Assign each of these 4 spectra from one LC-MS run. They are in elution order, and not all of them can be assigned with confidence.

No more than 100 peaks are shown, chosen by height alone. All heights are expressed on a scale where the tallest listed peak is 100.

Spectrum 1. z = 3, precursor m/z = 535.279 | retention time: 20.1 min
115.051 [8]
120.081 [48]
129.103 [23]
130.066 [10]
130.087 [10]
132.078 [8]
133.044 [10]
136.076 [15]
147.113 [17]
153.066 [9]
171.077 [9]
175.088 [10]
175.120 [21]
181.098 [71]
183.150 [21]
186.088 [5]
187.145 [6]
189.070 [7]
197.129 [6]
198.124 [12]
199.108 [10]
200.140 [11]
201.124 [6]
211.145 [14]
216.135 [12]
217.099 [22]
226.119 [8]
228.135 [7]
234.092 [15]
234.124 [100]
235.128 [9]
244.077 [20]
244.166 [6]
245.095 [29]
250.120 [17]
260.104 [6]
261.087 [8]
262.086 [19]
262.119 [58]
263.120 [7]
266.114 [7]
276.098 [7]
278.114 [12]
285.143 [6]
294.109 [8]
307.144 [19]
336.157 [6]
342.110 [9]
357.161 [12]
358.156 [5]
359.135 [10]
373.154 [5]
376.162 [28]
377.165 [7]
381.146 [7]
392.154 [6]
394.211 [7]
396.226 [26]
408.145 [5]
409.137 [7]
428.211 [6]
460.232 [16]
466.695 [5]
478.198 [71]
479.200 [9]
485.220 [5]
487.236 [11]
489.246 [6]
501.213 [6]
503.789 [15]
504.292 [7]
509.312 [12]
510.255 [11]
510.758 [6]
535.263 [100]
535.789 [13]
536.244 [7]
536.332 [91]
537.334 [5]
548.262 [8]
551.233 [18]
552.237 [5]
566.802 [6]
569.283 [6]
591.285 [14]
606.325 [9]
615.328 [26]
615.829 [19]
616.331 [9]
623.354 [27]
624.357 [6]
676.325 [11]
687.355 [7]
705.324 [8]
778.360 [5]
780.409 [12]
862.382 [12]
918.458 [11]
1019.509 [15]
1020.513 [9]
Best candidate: C[Carbamidomethyl]TLPLTGK[Carbamidomethyl]QC[Carbamidomethyl]VNR
ID confidence: more likely than not, 75%
Marked peaks:
- a(1), 133.044
- y(1), 175.120
- a(2), 234.092
- b(2)-H2O, 244.077
- b(2), 262.086
- b(3)-H2O, 357.161
- y(8)^2+, 510.255
- y(8)^2+ isotope, 510.758
- y(4), 548.262
- y(9)^2+, 566.802
- y(10)-H2O^2+, 606.325
- y(10)^2+, 615.328
- y(10)^2+ isotope, 615.829
- y(10)^2+ 2nd isotope, 616.331
- y(5), 676.325
- y(7), 918.458
- y(8), 1019.509
- y(8) isotope, 1020.513

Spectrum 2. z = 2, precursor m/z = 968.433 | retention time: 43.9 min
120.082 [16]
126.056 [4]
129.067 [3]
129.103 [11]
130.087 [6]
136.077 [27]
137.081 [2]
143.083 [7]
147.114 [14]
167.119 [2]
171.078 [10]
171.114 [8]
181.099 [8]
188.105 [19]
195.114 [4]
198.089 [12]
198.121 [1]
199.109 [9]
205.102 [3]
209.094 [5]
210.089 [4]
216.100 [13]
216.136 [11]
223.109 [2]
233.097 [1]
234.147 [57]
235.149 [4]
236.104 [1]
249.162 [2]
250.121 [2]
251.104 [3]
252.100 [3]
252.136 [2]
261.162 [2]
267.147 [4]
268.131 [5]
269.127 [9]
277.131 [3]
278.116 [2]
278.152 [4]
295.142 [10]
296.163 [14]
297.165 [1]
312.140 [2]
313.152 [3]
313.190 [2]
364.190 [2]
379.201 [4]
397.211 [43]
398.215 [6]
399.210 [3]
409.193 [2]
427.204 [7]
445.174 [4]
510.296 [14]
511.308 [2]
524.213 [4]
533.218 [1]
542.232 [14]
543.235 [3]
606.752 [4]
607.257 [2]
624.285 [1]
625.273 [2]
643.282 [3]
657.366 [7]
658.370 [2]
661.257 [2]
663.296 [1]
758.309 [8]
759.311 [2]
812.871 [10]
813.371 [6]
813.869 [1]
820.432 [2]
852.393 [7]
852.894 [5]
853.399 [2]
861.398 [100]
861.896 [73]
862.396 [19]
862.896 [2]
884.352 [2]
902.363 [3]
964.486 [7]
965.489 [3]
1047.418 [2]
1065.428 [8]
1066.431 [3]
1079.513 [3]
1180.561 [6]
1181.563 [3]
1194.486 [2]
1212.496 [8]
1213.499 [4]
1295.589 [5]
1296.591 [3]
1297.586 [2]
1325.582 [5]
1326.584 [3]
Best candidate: unassigned

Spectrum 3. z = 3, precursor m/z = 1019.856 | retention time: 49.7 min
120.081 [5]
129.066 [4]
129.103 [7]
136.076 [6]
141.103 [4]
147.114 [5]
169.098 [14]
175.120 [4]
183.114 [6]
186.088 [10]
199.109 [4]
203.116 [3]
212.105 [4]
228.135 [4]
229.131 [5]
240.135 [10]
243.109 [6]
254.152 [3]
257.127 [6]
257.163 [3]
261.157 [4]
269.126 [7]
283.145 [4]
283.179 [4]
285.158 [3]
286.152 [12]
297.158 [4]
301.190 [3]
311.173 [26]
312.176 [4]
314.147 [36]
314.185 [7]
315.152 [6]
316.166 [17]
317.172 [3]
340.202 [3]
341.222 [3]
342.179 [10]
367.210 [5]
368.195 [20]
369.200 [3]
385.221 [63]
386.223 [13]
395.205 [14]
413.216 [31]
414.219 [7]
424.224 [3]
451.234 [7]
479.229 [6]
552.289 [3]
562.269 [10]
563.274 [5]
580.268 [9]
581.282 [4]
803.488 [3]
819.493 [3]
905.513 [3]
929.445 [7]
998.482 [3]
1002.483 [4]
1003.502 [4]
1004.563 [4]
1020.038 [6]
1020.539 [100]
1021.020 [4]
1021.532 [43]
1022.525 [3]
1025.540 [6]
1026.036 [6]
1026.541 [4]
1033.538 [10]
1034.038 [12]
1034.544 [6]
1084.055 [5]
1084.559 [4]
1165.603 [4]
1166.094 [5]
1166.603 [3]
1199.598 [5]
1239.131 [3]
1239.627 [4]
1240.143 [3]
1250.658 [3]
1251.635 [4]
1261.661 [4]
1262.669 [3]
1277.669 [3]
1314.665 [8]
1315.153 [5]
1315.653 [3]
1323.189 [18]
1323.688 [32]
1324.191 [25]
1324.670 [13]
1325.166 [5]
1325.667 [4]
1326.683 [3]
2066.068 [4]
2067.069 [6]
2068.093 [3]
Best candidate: AGGAGVPAFYTPTGYGTLVQEGGSPIK[Carbamidomethyl]YNK
ID confidence: highly likely, 85%
Marked peaks:
- F immonium, 120.081
- b(2), 129.066
- y(1)-H2O, 129.103
- Y immonium, 136.076
- y(1), 147.114
- b(3), 186.088
- internal AGV, 228.135
- a(4), 229.131
- internal GGAG, 243.109
- internal GVP, 254.152
- b(4), 257.127
- y(2), 261.157
- internal GAGV, 285.158
- a(5), 286.152
- b(5), 314.147
- b(5) isotope, 315.152
- internal PAF, 316.166
- internal PAF isotope, 317.172
- internal LVQ, 341.222
- a(6), 385.221
- a(6) isotope, 386.223
- b(6)-H2O, 395.205
- b(6), 413.216
- b(6) isotope, 414.219
- y(3), 424.224
- internal PAFY, 479.229
- y(6), 819.493
- y(9)-NH3, 1003.502
- y(19)^2+, 1033.538
- y(19)^2+ isotope, 1034.038
- y(19)^2+ 2nd isotope, 1034.544
- y(20)^2+, 1084.055
- y(20)^2+ isotope, 1084.559
- y(21)^2+, 1165.603
- y(21)^2+ isotope, 1166.094
- y(21)^2+ 2nd isotope, 1166.603
- y(22)^2+, 1239.131
- y(22)^2+ isotope, 1239.627
- y(11), 1277.669
- y(24)-NH3^2+, 1314.665
- y(24)^2+, 1323.189
- y(24)^2+ isotope, 1323.688
- y(24)^2+ 2nd isotope, 1324.191
- y(19), 2066.068
- y(19) isotope, 2067.069

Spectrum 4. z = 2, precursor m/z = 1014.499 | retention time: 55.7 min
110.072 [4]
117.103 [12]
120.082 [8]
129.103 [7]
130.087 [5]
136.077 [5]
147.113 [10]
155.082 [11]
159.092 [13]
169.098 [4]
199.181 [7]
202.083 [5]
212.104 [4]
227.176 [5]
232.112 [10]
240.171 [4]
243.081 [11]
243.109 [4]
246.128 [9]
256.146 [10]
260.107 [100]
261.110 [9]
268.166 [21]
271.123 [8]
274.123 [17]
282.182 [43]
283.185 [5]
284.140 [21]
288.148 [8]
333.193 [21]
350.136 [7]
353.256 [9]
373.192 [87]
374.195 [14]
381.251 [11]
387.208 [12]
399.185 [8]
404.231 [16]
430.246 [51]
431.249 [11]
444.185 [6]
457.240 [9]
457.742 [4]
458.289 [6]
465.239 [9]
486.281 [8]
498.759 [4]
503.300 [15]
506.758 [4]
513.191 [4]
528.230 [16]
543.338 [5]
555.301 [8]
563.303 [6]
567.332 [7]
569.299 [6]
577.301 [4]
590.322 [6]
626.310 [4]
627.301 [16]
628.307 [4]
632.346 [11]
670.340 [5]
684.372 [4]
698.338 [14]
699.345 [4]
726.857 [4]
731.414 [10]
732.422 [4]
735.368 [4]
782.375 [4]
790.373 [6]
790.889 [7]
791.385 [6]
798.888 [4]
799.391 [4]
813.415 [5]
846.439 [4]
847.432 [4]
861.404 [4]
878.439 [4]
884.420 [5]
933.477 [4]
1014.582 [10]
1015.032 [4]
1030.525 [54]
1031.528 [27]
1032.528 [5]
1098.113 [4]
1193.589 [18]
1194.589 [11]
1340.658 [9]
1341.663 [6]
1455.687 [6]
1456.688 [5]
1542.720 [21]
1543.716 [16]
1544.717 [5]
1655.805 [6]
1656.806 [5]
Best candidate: VC[Carbamidomethyl]LISDFYPSDVEVAWK
ID confidence: almost certain, 99%
Marked peaks:
- F immonium, 120.082
- y(1)-H2O, 129.103
- y(1)-NH3, 130.087
- Y immonium, 136.077
- y(1), 147.113
- W immonium, 159.092
- internal LI-CO, 199.181
- internal LI, 227.176
- a(2), 232.112
- internal C[Carbamidomethyl]L-CO, 246.128
- b(2), 260.107
- b(2) isotope, 261.110
- internal C[Carbamidomethyl]L, 274.123
- y(2), 333.193
- internal SDF, 350.136
- b(3), 373.192
- b(3) isotope, 374.195
- y(3)-NH3, 387.208
- y(3), 404.231
- b(4), 486.281
- y(4), 503.300
- y(9)-H2O^2+, 506.758
- internal PSDVE, 528.230
- b(5)-H2O, 555.301
- internal PSDVEV, 627.301
- internal PSDVEV isotope, 628.307
- y(5), 632.346
- y(6), 731.414
- y(6) isotope, 732.422
- y(7), 846.439
- y(8), 933.477
- y(9), 1030.525
- y(9) isotope, 1031.528
- y(9) 2nd isotope, 1032.528
- y(10), 1193.589
- y(10) isotope, 1194.589
- y(11), 1340.658
- y(11) isotope, 1341.663
- y(12), 1455.687
- y(12) isotope, 1456.688
- y(13), 1542.720
- y(13) isotope, 1543.716
- y(13) 2nd isotope, 1544.717
- y(14), 1655.805
- y(14) isotope, 1656.806

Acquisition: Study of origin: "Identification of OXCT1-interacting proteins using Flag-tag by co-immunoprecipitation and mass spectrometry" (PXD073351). The origin of the sample is Homo sapiens. Flag immunoprecipitation from Huh7 cells, Flag peptide elution, SDS-PAGE with Coomassie staining, band excision, TCEP reduction, iodoacetamide alkylation, in-gel trypsin digestion; LC-MS/MS on Q Exactive HF-X. Experimental condition: strain: Huh7; material: cells; extract: Flag immunoprecipitate, in-gel trypsin digest. The sample was digested using trypsin. Peptides were fragmented with HCD and the spectra were recorded on Q Exactive HF-X.